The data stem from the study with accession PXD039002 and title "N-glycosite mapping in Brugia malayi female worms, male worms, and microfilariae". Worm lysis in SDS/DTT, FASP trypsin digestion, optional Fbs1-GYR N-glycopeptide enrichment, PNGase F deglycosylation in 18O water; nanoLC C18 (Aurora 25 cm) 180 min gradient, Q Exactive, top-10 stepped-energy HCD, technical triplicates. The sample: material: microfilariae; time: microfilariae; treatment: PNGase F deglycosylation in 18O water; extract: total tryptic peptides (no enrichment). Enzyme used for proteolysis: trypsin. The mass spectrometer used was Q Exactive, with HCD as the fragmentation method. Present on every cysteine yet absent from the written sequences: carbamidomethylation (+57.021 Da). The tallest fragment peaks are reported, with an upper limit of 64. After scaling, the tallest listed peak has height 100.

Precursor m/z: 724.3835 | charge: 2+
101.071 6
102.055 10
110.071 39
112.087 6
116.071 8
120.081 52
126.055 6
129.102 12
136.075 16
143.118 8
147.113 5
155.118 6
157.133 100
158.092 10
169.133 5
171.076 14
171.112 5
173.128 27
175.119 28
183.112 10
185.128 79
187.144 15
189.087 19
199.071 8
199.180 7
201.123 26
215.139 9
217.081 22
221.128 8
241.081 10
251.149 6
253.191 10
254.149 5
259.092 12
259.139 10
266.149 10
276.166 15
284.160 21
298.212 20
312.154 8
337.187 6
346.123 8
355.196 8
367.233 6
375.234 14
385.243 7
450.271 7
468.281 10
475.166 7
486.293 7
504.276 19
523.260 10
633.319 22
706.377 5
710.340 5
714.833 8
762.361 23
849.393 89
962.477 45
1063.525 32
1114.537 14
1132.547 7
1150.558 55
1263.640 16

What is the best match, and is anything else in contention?
1. ALLSTLSEEEVTR (0.99)

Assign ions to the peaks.
a2	157.133
y7	849.393
b2	185.128
y10	1150.558
y8	962.477
y9	1063.525
y1	175.119
internal LS-CO	173.128
internal LS	201.123
y6	762.361
internal SE	217.081
y5	633.319
b3	298.212
internal ST	189.087
y4	504.276
y11	1263.640
y2	276.166
internal TL-CO	187.144
internal ST-H2O	171.076
y3	375.234
internal EE	259.092
y9-H2O²⁺	523.260
y1-NH3	158.092
b5-H2O	468.281
y2-NH3	259.139
internal LS-H2O	183.112
immonium E	102.055
internal EE-H2O	241.081
internal TL	215.139
internal SE-H2O	199.071
internal SEE	346.123
internal SEEE	475.166
b4	385.243
y10-H2O	1132.547
b5	486.293
immonium R-NH3	112.087
b4-H2O	367.233

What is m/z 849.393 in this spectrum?
The ion y7 gives the peak at m/z 849.393; it corresponds to the last 7 residues (SEEEVTR), charge 1+.